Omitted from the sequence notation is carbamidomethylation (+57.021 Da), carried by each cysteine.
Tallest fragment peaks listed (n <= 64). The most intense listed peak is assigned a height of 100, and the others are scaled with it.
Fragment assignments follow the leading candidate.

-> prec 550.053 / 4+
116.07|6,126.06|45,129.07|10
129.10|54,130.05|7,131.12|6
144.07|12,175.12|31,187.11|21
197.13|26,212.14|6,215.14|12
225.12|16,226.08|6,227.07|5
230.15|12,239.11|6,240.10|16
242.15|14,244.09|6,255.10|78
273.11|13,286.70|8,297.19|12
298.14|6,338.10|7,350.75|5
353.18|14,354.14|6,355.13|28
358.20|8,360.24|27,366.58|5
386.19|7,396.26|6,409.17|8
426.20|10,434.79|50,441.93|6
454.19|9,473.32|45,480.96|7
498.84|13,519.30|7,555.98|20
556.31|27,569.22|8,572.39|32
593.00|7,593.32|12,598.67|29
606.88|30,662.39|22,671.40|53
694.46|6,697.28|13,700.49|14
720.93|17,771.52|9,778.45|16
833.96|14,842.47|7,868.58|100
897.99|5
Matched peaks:
175.12,y1
360.24,y3
473.32,y4
572.39,y5
286.70,y5(2+)
700.49,y6
350.75,y6(2+)
771.52,y7
868.58,y8
434.79,y8(2+)
498.84,y9(2+)
366.58,y10(3+)
606.88,y11(2+)
671.40,y12(2+)
720.93,y13(2+)
480.96,y13(3+)
778.45,y14(2+)
519.30,y14(3+)
842.47,y15(2+)
144.07,b1
273.11,b2
386.19,b3
662.39,y12-H2O(2+)
833.96,y15-NH3(2+)
897.99,y16-NH3(2+)
255.10,b2-H2O
116.07,a1
358.20,a3
212.14,int(TK-H2O)
230.15,int(TK)
242.15,int(LQ)
244.09,int(QD)
297.19,int(KPA)
396.26,int(PAKV)
Peptide matches: {"(ac)-TELQQDVEDTKPAKVLGKR": "99%"}
Calculated mass: 2196.1750 Da; Matched intensity: 61%; Bonds covered: 17 of 18; Measured neutral mass: 2196.183 Da; Residues whose order the peaks leave open: G17-K18

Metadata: Sample origin: Homo sapiens. Digestion protease: trypsin. Fragmentation used: HCD.